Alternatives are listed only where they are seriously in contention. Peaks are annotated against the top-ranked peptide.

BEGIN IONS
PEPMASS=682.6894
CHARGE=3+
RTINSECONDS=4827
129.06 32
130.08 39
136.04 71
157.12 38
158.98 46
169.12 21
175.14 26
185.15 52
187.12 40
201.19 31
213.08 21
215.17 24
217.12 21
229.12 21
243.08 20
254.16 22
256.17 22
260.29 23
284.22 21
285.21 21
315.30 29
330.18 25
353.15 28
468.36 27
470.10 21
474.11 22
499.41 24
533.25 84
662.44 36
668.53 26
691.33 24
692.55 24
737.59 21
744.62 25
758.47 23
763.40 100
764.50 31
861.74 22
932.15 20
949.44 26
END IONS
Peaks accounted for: y1 +R 175.14; y5 533.25; y6 +E 662.44; y7 +T 763.40; y9 +SV 949.44; b2 +AI 185.15; b5 +SVQ 499.41; b3-H2O 254.16; b4-H2O 353.15; a2 or y1-H2O 157.12; y7+i 764.50
Sequences that fit:
- AISVQMPALGESVTEGTVTR, 90%
Modified residues: none | Molecular formula: C86H148N24O31S | Share of listed intensity explained: 37% | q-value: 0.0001 | Protein: Dihydrolipoamide acetyltransferase component of pyruvate dehydrogenase complex (sucB, I7GD73) | Protein positions: 2-21 | Order not fixed by the main ion series: A1-I2, S3-Q5, M6-E11, S12-V13, G16-T19

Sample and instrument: The sample was obtained from Mycolicibacterium smegmatis. Sample details: material: whole cells; medium: Middlebrook 7H9; time: mid-exponential phase (OD600 0.8); genotype: wild type. For digestion, trypsin was used. The instrument in this experiment was Orbitrap Fusion. The fragment scans are low resolution (about ±0.5 m/z).